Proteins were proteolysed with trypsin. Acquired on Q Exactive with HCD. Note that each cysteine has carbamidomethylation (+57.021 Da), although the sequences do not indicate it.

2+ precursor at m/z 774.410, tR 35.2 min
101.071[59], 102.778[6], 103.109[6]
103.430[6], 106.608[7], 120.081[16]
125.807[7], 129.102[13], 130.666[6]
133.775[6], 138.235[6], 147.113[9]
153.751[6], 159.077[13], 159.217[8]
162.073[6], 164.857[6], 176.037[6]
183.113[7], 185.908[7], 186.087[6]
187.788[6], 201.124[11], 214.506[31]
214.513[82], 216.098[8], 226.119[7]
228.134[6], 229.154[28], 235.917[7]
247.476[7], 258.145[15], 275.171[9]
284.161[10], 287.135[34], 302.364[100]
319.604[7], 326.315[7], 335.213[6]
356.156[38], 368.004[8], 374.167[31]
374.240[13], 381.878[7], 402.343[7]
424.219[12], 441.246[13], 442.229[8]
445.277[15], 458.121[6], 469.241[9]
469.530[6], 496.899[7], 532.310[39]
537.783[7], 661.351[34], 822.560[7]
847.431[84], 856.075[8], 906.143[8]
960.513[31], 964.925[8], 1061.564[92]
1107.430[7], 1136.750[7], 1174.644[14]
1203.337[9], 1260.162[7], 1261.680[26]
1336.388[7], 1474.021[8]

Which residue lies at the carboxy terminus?
K (lysine).

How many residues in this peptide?
Number of residues: 14.

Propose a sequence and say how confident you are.
#1 TGQSITLWESAVQK (0.99)

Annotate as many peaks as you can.
147.113 -> y1, 275.171 -> y2, 374.240 -> y3, 445.277 -> y4, 532.310 -> y5, 661.351 -> y6, 847.431 -> y7, 424.219 -> y7 2+, 960.513 -> y8, 1061.564 -> y9, 1174.644 -> y10, 1261.680 -> y11, 159.077 -> b2, 287.135 -> b3, 374.167 -> b4, 129.102 -> y1-H2O, 258.145 -> y2-NH3, 356.156 -> b4-H2O, 469.241 -> b5-H2O, 183.113 -> internal SI-H2O, 186.087 -> internal GQ, 201.124 -> internal SI, 216.098 -> internal QS, 228.134 -> internal VQ, 101.071 -> imm(Q)

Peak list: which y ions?
y1, y2, y3, y4, y5, y6, y7, y8, y9, y10 and y11.

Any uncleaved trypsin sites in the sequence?
It has none.

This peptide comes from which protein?
Dot/Icm T4SS effector RavY (ravY, A0AAN5PEV5), residues 62 to 75; number of other genes with the same peptide: 1.